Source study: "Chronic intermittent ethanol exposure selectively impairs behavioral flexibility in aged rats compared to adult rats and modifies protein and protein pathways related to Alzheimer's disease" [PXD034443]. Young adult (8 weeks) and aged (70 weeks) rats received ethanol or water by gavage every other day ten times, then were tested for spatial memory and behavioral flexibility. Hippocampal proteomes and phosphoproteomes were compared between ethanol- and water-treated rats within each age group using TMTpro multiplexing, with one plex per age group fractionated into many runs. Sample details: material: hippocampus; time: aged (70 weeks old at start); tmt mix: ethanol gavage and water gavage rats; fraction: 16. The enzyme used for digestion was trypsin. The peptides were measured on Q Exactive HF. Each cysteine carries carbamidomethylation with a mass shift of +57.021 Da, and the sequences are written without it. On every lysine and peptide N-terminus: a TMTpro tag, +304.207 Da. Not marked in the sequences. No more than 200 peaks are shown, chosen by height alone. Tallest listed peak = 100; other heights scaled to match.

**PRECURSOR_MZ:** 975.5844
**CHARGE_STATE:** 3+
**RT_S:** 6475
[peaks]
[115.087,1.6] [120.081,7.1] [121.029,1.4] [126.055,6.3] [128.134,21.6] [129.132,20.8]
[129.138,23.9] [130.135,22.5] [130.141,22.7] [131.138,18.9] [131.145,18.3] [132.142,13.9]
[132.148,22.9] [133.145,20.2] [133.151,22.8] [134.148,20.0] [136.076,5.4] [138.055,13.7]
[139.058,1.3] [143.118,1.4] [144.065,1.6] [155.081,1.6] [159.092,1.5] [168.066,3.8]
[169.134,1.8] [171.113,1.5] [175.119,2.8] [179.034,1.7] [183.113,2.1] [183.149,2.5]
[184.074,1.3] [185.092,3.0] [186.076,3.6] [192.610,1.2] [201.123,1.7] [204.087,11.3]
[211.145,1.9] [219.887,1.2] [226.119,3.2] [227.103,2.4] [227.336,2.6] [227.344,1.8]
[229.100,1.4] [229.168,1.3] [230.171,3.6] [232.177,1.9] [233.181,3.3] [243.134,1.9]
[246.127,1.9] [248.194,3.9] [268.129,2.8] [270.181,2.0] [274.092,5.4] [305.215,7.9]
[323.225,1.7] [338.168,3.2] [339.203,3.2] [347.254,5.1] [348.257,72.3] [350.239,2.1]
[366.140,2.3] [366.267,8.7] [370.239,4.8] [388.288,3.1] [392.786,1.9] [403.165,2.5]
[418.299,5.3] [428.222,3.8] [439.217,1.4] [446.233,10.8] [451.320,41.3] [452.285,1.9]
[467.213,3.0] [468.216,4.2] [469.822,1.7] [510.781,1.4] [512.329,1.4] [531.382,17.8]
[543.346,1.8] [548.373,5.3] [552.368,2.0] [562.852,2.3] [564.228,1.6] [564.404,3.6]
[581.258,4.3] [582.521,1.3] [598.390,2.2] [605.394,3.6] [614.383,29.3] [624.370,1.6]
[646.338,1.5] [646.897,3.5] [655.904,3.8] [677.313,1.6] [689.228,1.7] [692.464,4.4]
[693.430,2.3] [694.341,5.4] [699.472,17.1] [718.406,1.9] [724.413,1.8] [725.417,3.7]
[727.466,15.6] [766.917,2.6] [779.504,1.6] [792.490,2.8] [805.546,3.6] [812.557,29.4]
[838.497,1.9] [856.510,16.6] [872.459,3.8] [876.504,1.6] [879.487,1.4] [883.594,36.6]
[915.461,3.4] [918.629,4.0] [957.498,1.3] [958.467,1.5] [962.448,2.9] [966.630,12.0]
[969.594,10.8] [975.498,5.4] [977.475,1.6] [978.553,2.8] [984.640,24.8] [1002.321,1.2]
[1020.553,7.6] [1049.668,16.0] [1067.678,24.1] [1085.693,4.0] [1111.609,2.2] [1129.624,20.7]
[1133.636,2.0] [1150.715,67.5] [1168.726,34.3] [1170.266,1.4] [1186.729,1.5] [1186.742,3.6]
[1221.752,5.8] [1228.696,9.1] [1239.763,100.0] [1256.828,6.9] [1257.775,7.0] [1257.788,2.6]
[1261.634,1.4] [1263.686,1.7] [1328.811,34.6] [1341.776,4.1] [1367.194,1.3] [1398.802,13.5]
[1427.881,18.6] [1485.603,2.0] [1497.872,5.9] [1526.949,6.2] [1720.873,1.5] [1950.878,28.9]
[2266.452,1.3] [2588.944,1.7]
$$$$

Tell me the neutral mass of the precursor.
2923.731 Da; that is (m/z − 1.00728) times 3.

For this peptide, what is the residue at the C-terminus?
Residue: lysine (K).

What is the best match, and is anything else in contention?
IIPAIATTTAAVVGLVCLELYK
Confidence: confident
Runners-up: none found

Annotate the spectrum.
128.134: tag reporter
129.132: tag reporter
129.138: tag reporter
130.135: tag reporter
130.141: tag reporter
131.138: tag reporter
131.145: tag reporter
132.142: tag reporter
132.148: tag reporter
133.145: tag reporter
133.151: tag reporter
134.148: tag reporter
136.076: Imm-Y
143.118: int(AV-CO)
171.113: int(AV)
183.149: int(IP-CO)
211.145: int(IP)
243.134: int(LE)
270.181: int(AVV)
305.215: tag ion
403.165: int(CLE)
418.299: b1
451.320: y1
531.382: b2
614.383: y2
699.472: b4
727.466: y3
812.557: b5
838.497: y4-H2O
856.510: y4
883.594: b6
966.630: b7-H2O
969.594: y5
984.640: b7
1067.678: b8-H2O
1085.693: b8
1111.609: y6-H2O
1129.624: y6
1168.726: b9-H2O
1186.742: b9
1228.696: y7
1239.763: b10-H2O
1257.775: b10
1328.811: b11
1341.776: y8
1398.802: y9
1427.881: b12
1497.872: y10
1526.949: b13

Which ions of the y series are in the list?
y1, y2, y3, y4, y5, y6, y7, y8, y9 and y10.

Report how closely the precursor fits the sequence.
With a calculated m/z of 975.5845, the error comes to -0.1 ppm.

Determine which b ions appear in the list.
b1, b2, b4, b5, b6, b7, b8, b9, b10, b11, b12 and b13.

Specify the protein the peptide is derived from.
Ubiquitin-like modifier-activating enzyme 1 (Uba1, Q5U300), residues 890 to 911.